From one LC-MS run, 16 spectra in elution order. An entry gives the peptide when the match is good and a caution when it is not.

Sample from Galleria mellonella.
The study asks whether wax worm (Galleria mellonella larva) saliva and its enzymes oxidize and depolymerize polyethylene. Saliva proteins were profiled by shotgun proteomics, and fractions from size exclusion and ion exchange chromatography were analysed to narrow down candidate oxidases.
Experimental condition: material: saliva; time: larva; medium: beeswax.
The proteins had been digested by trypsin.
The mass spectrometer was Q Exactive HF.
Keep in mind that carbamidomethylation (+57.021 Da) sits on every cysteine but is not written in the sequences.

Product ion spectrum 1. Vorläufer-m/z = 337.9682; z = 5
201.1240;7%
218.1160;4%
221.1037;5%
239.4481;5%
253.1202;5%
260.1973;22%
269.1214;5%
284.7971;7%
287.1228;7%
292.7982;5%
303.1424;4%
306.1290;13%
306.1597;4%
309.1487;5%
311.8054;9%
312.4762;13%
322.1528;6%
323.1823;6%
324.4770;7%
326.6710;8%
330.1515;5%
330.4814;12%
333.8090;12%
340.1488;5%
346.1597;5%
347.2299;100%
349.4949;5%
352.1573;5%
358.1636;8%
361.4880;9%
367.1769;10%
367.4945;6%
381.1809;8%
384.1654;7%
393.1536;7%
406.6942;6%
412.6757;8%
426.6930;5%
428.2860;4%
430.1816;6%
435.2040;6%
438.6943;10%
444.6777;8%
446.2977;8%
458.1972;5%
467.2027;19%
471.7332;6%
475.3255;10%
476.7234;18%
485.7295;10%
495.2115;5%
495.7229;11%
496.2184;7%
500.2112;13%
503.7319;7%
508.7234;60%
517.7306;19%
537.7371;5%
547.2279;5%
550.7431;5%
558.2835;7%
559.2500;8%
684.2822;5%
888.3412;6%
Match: no peptide assigned

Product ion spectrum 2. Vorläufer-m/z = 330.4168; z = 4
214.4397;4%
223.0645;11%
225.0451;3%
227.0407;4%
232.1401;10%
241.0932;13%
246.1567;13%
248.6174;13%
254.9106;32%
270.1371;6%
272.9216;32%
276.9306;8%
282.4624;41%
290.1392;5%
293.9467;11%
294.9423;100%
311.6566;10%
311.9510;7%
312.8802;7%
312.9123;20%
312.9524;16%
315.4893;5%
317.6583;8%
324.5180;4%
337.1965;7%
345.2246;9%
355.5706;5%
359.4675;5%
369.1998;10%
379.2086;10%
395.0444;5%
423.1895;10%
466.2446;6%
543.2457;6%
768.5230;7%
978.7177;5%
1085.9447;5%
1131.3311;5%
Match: not identified

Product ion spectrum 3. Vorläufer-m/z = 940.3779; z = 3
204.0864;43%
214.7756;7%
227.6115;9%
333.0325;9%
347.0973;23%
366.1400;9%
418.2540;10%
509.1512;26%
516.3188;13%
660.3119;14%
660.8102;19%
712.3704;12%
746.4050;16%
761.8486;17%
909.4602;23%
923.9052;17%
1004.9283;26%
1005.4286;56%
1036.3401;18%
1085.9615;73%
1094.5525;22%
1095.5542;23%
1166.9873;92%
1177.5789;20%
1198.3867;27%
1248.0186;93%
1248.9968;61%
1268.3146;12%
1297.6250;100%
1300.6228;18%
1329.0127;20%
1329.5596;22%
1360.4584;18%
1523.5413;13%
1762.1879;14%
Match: none found

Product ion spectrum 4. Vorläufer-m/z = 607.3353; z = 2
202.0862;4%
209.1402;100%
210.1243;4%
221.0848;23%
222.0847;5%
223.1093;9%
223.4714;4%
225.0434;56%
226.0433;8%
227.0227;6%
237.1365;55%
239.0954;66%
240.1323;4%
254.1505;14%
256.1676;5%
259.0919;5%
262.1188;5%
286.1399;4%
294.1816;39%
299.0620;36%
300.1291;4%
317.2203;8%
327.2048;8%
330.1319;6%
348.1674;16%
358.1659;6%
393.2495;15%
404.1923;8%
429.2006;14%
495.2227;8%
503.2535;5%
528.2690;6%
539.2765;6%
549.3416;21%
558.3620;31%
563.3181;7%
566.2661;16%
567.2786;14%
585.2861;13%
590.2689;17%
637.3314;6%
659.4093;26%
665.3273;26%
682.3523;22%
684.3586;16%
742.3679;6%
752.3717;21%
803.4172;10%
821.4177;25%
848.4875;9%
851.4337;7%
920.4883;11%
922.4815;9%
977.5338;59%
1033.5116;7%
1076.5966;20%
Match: none found

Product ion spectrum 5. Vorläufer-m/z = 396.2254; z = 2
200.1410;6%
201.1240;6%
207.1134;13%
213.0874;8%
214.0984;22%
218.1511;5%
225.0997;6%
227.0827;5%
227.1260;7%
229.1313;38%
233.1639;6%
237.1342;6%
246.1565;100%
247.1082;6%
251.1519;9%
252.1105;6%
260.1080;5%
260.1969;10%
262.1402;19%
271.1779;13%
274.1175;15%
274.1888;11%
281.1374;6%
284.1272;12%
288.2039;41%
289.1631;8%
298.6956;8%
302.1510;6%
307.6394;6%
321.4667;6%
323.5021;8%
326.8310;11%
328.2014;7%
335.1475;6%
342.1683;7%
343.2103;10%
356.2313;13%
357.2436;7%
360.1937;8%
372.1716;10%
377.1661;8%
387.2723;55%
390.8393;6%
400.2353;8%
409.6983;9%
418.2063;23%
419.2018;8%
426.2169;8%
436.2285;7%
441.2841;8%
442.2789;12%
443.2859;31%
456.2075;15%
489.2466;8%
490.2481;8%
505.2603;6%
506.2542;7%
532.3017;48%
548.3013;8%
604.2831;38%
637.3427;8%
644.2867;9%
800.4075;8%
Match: none found

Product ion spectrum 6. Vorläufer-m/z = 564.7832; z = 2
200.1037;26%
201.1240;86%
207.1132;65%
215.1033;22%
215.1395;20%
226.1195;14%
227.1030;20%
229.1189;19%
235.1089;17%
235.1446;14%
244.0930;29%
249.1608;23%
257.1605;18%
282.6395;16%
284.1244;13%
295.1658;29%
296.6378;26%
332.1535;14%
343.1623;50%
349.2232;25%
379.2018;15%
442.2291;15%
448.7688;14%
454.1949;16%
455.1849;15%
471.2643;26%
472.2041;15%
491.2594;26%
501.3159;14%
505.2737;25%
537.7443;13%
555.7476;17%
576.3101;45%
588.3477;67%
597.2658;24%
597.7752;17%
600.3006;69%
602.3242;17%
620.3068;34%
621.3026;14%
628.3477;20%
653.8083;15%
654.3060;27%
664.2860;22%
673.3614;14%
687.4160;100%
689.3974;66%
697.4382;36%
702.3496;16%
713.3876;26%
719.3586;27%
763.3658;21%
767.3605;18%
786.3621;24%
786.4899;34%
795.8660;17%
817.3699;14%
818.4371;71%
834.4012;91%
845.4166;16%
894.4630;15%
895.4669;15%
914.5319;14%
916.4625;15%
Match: none found

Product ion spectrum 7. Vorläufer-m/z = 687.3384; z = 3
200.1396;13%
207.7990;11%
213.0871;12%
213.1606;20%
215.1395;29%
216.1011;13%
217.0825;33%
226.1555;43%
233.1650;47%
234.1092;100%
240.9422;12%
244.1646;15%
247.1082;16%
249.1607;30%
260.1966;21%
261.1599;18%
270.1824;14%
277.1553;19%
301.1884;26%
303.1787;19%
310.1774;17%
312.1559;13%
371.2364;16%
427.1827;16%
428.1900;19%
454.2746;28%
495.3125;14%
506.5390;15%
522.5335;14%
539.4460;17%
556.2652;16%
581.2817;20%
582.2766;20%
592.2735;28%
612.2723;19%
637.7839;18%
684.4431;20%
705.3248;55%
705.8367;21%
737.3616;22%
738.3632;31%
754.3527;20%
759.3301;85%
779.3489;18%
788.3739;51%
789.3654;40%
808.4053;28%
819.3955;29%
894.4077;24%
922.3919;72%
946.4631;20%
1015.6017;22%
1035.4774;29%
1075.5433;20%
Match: unassigned

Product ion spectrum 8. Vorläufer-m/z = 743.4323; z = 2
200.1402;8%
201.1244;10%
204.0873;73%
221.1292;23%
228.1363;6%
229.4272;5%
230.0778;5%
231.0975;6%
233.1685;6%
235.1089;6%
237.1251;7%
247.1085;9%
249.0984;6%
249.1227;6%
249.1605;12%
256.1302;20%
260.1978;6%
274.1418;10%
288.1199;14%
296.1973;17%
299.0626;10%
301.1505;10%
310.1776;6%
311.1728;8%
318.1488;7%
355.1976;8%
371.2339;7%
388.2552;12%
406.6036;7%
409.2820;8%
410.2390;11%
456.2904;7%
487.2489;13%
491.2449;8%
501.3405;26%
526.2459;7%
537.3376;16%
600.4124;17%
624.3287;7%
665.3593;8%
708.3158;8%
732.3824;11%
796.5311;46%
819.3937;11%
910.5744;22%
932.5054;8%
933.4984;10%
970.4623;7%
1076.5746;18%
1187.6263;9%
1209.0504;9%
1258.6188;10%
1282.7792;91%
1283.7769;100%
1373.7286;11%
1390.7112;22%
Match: unknown

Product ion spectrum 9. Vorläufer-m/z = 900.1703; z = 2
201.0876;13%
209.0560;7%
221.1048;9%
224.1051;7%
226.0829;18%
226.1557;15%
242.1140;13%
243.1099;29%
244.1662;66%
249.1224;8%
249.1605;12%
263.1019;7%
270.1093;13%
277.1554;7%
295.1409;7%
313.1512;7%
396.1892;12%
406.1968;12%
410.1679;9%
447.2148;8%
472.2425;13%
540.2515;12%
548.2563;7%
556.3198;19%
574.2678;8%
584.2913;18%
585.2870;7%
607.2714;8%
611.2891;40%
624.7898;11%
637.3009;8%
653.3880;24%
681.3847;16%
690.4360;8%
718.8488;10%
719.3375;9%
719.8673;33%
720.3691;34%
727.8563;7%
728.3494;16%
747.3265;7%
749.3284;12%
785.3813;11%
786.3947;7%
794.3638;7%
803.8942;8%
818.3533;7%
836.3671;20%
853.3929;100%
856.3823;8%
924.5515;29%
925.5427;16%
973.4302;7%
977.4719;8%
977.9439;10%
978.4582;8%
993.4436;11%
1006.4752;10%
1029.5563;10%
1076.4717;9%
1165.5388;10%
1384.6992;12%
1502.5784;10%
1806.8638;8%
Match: unidentified

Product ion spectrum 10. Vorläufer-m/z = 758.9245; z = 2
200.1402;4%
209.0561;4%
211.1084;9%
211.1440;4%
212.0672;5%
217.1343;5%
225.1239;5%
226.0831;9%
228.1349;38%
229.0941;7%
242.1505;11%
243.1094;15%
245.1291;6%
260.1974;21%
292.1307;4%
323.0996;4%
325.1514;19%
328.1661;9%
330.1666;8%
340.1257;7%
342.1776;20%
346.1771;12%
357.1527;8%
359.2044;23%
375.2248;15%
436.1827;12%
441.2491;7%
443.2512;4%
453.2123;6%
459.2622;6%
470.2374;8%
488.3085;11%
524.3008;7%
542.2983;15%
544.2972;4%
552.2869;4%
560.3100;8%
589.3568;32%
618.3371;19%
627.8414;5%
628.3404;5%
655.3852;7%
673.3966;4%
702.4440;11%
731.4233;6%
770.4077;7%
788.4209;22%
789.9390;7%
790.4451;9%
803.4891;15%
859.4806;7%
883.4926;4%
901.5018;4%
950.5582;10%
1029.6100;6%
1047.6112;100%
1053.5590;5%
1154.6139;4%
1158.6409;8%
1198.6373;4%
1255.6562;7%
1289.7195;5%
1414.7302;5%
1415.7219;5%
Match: unidentified

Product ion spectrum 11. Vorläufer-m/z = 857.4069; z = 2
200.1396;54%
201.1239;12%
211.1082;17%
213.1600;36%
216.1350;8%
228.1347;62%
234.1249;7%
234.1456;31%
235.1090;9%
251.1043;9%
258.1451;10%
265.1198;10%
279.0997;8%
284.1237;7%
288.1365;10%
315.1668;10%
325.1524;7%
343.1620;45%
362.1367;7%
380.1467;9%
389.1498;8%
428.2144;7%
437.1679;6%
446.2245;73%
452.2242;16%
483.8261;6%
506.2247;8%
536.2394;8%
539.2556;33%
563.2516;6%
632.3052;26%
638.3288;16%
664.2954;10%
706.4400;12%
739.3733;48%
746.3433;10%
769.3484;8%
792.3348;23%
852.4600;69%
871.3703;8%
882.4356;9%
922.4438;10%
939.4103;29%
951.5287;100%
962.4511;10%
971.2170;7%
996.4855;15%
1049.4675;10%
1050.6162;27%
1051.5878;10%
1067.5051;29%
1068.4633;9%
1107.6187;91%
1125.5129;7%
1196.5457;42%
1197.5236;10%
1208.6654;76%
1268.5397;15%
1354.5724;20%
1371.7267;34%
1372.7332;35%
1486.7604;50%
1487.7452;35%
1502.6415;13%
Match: VLFSAEQFCWPDSK
Probability correct: 0.95
Next best: nothing close
Chemical formula: C79H112N18O23S; Residues the ladder does not order: V1-L2, S4-Q7, P11-D12, S13-K14
Annotation: 234.1456 is y2+ | 446.2245 is y4+ | 632.3052 is y5+ | 792.3348 is y6+ | 939.4103 is y7+ | 1354.5724 is y11+ | 213.1600 is b2+ | 216.1350 is y2-H2O+ | 428.2144 is y4-H2O+
Probable second peptide in the scan: NLDYTGVVLTVSGYGR/2 at m/z 857.45, with 228.1347 is b2+ | 343.1620 is b3+ | 452.2242 is y4+ | 506.2247 is b4+ | 539.2556 is y5+ | 638.3288 is y6+ | 664.2954 is b6+ | 739.3733 is y7+ | 852.4600 is y8+ | 951.5287 is y9+ | 1107.6187 is y11+ | 1208.6654 is y12+ | 1371.7267 is y13+ | 1486.7604 is y14+

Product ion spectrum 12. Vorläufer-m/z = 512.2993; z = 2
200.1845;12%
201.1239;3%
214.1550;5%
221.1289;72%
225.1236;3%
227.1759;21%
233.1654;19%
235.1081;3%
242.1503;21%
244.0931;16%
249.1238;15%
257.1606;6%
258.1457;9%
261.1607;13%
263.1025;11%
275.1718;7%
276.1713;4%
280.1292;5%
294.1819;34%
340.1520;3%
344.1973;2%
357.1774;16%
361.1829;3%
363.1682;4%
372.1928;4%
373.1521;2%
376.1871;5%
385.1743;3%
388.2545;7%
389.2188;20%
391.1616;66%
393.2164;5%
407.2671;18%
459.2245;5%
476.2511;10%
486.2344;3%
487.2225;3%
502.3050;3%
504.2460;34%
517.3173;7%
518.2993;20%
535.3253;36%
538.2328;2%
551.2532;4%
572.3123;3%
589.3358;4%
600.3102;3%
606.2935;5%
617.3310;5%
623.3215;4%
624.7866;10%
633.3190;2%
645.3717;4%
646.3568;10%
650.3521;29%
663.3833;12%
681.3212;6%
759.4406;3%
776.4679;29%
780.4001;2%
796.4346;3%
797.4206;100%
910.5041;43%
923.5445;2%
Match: LLNFELFK
Probability correct: 0.35
Next best: LLFNELFK - 0.10
Two adjacent residues could be the other way round.
Annotation (best match): 294.1819 is y2+ | 407.2671 is y3+ | 797.4206 is y6+ | 910.5041 is y7+ | 227.1759 is b2+ | 617.3310 is b5+ | 276.1713 is y2-H2O+ | 518.2993 is y4-H2O+ | 780.4001 is y6-NH3+ | 600.3102 is b5-NH3+ | 589.3358 is a5+ | 373.1521 is int NFE-H2O | 391.1616 is int NFE | 504.2460 is int LNFE
Probable second peptide in the scan: TFLQFLQK/2 at m/z 512.80, with 249.1238 is b2+ | 275.1718 is y2+ | 388.2545 is y3+ | 535.3253 is y4+ | 663.3833 is y5+ | 776.4679 is y6+

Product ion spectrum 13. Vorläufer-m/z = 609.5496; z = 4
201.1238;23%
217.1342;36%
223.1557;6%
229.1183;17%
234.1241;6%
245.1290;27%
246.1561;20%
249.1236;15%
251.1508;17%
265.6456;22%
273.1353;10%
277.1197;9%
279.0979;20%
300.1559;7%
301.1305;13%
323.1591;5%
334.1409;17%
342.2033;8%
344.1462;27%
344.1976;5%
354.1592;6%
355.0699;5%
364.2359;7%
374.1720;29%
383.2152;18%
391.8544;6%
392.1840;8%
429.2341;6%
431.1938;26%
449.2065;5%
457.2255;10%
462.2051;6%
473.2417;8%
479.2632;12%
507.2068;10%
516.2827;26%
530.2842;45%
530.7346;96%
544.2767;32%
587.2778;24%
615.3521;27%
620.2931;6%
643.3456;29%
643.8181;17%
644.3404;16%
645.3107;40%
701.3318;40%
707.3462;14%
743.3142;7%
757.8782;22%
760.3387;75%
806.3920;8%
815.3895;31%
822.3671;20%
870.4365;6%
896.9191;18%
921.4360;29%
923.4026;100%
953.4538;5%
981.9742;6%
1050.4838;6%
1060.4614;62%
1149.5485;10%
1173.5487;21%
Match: none found

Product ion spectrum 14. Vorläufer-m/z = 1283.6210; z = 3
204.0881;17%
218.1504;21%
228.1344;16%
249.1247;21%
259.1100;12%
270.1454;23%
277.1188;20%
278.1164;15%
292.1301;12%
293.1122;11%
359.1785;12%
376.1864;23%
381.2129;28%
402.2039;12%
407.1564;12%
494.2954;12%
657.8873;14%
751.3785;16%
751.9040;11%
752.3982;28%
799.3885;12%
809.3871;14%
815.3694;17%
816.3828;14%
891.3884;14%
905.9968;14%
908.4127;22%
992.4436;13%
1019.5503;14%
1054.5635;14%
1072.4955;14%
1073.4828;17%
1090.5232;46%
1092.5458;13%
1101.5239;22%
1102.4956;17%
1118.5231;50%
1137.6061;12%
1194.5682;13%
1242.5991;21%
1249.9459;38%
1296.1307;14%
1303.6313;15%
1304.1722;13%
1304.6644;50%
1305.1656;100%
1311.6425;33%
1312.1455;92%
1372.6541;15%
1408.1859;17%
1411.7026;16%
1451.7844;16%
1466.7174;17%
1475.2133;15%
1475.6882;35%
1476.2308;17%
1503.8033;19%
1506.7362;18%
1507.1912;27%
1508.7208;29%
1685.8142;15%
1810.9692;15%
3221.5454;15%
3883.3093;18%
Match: no confident match

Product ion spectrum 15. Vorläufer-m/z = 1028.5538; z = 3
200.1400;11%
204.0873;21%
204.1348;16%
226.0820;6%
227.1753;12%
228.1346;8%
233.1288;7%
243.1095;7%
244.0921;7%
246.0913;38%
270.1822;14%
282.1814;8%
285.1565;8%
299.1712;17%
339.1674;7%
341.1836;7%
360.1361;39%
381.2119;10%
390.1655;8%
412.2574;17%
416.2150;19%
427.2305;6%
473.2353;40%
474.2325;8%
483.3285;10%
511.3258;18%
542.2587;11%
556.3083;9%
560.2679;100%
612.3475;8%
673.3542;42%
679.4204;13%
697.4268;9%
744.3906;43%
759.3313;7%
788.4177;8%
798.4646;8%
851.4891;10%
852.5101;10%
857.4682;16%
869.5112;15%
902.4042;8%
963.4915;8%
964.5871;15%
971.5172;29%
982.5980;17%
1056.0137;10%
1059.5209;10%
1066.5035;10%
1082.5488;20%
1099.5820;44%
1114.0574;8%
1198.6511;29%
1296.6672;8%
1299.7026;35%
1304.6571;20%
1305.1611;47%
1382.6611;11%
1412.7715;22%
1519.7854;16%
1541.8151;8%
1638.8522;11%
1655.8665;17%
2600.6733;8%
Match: none found

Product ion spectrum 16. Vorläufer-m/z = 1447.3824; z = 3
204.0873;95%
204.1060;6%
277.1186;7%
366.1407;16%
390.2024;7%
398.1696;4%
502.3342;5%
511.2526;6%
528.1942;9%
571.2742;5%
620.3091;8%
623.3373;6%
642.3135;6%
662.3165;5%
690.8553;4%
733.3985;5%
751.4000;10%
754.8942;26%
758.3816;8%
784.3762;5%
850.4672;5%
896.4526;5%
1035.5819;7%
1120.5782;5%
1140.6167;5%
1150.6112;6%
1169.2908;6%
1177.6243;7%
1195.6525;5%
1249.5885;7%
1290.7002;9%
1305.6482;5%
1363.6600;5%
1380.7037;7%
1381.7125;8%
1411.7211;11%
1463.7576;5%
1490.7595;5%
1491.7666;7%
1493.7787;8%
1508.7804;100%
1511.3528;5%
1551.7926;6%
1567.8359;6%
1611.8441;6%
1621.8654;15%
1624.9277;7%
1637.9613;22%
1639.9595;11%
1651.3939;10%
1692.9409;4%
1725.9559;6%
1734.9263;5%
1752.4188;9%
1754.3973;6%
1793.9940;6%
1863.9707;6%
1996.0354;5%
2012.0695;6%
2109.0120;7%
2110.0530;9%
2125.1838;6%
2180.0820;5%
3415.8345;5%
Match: not identified